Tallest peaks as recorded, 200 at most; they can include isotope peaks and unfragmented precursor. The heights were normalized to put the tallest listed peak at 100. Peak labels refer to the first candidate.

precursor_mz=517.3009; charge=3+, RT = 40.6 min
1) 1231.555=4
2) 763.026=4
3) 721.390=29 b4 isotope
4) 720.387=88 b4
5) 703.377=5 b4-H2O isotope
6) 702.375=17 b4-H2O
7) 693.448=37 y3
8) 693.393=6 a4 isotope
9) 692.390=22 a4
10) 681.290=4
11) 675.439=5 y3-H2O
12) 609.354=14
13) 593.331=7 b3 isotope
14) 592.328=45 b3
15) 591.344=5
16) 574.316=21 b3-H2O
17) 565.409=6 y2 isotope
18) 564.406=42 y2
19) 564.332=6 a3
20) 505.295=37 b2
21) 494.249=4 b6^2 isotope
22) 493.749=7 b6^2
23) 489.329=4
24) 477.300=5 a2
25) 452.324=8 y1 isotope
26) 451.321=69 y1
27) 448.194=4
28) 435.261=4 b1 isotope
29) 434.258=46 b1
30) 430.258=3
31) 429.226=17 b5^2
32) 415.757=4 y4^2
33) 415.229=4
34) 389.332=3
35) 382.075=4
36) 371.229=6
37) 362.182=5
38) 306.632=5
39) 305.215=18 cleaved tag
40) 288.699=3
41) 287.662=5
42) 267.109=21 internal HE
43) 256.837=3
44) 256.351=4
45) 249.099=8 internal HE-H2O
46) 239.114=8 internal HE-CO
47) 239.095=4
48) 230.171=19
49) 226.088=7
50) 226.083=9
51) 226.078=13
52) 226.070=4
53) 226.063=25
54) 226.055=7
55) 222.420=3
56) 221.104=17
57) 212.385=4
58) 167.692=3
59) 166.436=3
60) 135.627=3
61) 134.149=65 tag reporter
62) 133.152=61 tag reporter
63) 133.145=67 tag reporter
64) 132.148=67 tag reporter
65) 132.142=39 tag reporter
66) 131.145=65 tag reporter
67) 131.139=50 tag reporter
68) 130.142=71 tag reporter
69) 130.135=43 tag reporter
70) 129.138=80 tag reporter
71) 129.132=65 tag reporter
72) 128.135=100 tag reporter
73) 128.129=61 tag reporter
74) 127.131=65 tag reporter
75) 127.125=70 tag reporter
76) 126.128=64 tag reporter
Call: [+304.2071]-EASQHEIK[+304.2071] (99%)
PTMs: a TMTpro tag on the N-terminus and a TMTpro tag on K8
Calculated mass: 1548.8757 Da
Backbone bonds with an ion: 7 of 7
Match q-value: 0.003
Organism: Rattus norvegicus
Precursor neutral mass: 1548.881 Da
Order not shown by the fragments: none

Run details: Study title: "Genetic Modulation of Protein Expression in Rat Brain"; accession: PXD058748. This sample is of Rattus norvegicus origin. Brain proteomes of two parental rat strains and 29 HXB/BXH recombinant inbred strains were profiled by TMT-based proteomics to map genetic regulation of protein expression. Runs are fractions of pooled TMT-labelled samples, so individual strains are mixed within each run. Experimental condition: material: whole brain. Digestion of the proteins employed trypsin. The peptide ions were fragmented by HCD; the mass spectrometer was Orbitrap Fusion.